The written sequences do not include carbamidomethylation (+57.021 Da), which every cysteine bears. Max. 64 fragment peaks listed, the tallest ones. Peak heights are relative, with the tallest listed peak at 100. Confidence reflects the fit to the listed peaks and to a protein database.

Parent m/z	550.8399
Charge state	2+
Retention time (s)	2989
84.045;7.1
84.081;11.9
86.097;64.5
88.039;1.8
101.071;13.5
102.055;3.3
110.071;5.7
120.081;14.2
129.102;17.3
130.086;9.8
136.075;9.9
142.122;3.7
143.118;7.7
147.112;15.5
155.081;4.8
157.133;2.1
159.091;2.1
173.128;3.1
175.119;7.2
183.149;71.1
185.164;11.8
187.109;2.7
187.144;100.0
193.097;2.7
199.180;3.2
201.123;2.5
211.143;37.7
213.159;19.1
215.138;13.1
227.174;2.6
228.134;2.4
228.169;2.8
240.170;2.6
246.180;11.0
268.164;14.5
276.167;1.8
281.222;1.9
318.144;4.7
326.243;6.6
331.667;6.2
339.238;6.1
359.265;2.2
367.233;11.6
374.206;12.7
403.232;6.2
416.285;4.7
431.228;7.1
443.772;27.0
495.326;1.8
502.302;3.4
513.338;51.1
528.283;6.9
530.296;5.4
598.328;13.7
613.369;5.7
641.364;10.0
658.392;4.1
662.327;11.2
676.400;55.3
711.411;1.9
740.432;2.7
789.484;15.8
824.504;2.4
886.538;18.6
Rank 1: TIPIYPGIVK (0.99)
Mods: none
Formula: C54H89N11O13
Theoretical neutral mass: 1099.6641 Da
Intensity explained: 79%
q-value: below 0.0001
Protein: Annexin (PTTT1_LOCUS43876, A0A8J9TVY7)
Location: 2-11
Neutral mass: 1099.665 Da
Annotated peaks:
y1: 147.112
y2: 246.180
y3: 359.265
y4: 416.285
y5: 513.338
y6: 676.400
y7: 789.484
y8: 886.538
y8^2: 443.772
b2: 215.138
y1-H2O: 129.102
y1-NH3: 130.086
y2-H2O: 228.169
a2: 187.144
int PG: 155.081
int IP-CO: 183.149
int IV-CO: 185.164
int IP: 211.143
int IV: 213.159
int PGI: 268.164
int YPG: 318.144
int PGIV: 367.233
int PIY: 374.206
int IYPG: 431.228
int PIYPG: 528.283
int PIYPGI: 641.364
immonium K-NH3: 84.081
immonium L/I: 86.097
immonium Y: 136.075

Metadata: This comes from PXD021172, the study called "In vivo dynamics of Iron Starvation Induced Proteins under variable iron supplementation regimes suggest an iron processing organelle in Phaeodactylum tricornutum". This sample is of Phaeodactylum tricornutum origin. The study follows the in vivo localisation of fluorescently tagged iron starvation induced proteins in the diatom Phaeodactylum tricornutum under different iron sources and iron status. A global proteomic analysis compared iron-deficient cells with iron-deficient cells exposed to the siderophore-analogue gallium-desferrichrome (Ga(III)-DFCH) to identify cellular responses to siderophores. The sample: material: cells. Digestion: trypsin. Instrument | Q Exactive Plus.